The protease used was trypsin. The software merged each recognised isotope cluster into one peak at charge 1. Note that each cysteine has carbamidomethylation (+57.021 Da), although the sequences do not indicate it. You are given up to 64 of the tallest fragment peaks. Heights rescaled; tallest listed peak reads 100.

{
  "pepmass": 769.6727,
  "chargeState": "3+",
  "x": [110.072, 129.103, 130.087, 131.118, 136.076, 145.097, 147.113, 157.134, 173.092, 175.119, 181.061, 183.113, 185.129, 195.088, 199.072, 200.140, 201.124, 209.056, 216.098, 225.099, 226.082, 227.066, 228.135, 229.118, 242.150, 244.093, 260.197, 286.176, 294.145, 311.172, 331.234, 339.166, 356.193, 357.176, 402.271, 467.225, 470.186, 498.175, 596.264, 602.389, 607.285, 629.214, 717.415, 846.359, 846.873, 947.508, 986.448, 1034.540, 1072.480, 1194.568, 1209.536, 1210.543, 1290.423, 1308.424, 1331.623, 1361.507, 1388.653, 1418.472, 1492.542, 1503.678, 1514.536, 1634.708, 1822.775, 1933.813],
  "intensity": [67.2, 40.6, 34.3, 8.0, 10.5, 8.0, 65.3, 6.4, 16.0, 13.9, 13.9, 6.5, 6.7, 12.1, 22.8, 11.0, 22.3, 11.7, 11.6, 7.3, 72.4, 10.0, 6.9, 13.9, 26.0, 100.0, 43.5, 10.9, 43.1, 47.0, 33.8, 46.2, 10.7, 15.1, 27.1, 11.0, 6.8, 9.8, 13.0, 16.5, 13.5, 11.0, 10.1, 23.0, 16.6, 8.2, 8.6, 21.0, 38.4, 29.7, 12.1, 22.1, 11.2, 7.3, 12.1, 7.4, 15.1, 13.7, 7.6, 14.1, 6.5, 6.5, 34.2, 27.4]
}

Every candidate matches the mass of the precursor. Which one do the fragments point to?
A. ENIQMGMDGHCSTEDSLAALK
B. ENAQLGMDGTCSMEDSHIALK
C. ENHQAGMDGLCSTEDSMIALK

ENIQMGMDGHCSTEDSLAALK, labeled A. Matched b and y ions by option: 16 for A, 4 for B and 4 for C.

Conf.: 0.99
Peak assignments: [(110.07, "H immonium"), (129.10, "y1-H2O"), (130.09, "y1-NH3"), (147.11, "y1"), (157.13, "internal-LA-CO"), (183.11, "internal-SL-H2O"), (185.13, "internal-LA"), (195.09, "internal-GH"), (200.14, "internal-NI-CO"), (201.12, "internal-SL"), (216.10, "a2"), (226.08, "b2-H2O"), (227.07, "b2-NH3"), (228.14, "internal-NI"), (242.15, "internal-IQ"), (244.09, "b2"), (260.20, "y2"), (331.23, "y3"), (339.17, "b3-H2O"), (356.19, "internal-NIQ"), (357.18, "b3"), (402.27, "y4"), (467.23, "b4-H2O"), (602.39, "y6"), (717.42, "y7"), (947.51, "y9"), (1034.54, "y10"), (1194.57, "y11"), (1331.62, "y12"), (1388.65, "y13"), (1503.68, "y14"), (1634.71, "y15"), (1822.78, "y17"), (1933.81, "y18-NH3")]